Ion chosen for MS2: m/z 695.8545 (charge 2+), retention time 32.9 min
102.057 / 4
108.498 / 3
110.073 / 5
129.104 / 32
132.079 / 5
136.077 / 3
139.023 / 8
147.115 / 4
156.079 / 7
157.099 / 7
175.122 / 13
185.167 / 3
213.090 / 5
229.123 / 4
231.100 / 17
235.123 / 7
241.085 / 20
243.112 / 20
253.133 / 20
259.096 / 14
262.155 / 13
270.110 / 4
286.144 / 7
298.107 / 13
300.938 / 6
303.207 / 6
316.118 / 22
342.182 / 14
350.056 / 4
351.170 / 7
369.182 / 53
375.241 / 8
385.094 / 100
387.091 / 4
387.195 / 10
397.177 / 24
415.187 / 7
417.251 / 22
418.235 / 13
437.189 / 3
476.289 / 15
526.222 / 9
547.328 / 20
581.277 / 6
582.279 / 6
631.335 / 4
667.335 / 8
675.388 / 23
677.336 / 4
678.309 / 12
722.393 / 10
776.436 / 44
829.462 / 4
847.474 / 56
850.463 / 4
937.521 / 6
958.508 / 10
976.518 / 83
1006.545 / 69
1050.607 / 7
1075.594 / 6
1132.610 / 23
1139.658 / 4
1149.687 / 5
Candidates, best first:
1. EEGVEATQATISR | 99%
Formula: C56H95N17O24 | Theoretical neutral mass: 1389.6736 Da | Error: +15.0 ppm | Protein match: Arginine repressor (argR, A0A2R7ZZ43) | Protein positions: 31-43 | Species: Carnobacterium divergens | Measured neutral mass: 1389.694 Da
Fragment assignments: {"y1": 175.122, "y2": 262.155, "y3": 375.241, "y4": 476.289, "y5": 547.328, "y6": 675.388, "y7": 776.436, "y8": 847.474, "y9": 976.518, "y10": 1075.594, "y11": 1132.610, "y12^2+": 631.335, "b2": 259.096, "b3": 316.118, "b4": 415.187, "y8-H2O": 829.462, "y9-H2O": 958.508, "b2-H2O": 241.085, "b3-H2O": 298.107, "b4-H2O": 397.177, "b5-H2O": 526.222, "a1": 102.057, "a2": 231.100, "a4": 387.195, "int(GV-CO)": 129.104, "int(GV)": 157.099, "int(VE)": 229.123, "int(EGV)": 286.144}

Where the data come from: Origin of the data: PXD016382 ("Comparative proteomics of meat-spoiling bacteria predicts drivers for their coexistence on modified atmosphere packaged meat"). Conditions of this sample: material: bacterial cells; medium: meat simulation medium; time: exponential growth phase. The protein sample was treated with trypsin for digestion. The fragmentation method was HCD, and the measurements were made on Q Exactive HF-X.